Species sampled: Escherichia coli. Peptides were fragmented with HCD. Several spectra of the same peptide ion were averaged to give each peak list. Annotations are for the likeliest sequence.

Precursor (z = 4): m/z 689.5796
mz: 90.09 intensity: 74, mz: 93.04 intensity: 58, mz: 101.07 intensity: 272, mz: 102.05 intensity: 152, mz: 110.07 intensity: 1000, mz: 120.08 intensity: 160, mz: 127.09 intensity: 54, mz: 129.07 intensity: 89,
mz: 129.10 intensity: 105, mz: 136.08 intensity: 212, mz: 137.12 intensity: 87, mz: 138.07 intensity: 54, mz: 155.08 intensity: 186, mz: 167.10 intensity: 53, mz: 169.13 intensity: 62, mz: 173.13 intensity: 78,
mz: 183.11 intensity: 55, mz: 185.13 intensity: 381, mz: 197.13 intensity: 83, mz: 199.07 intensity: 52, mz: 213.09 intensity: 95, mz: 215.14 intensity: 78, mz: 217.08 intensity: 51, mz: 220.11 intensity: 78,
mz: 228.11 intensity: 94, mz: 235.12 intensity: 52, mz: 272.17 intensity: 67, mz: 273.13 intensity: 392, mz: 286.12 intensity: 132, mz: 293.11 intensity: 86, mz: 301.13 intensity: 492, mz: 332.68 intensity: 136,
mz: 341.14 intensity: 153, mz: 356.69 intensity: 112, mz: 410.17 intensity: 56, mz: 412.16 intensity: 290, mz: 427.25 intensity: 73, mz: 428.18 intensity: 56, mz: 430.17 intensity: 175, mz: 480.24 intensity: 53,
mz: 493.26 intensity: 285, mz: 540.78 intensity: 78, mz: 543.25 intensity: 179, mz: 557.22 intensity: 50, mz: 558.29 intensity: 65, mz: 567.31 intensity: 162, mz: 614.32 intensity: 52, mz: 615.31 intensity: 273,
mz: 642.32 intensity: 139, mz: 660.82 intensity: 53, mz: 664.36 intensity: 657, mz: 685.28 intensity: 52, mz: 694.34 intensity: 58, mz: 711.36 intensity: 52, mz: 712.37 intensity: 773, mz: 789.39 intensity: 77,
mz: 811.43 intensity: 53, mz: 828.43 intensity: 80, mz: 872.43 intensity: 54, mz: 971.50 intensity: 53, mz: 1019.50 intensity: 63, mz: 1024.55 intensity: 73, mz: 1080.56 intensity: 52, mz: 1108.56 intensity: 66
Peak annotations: b2 +HY (301.13) | b3 +E (430.17) | b4 +I (543.25) | b5 +V (642.32) | b6 +F (789.39) | b8 +MV (1019.50) | b3-H2O (412.16) | a2 (273.13) | a5 (614.32) | int PDQ (341.14) | int PDQS (428.18) | int PDQSE (557.22) | int PDQSEQ (685.28) | immonium Q (101.07) | immonium E (102.05) | immonium H (110.07) | immonium F (120.08) | immonium Y (136.08)
Candidate peptides:
- HYEIVFMVHPDQSEQVPGM[Carbamidomethyl]IER[Carbamidomethyl] | low, 55%
- HYEIVFMVH[Carbamidomethyl]PDQSEQVPGMIER[Carbamidomethyl] | very low, 15%
- HYEIVFM[Carbamidomethyl]VHPDQSEQVPGMIER[Carbamidomethyl] | very low, 5%
The peaks do not settle the modification site.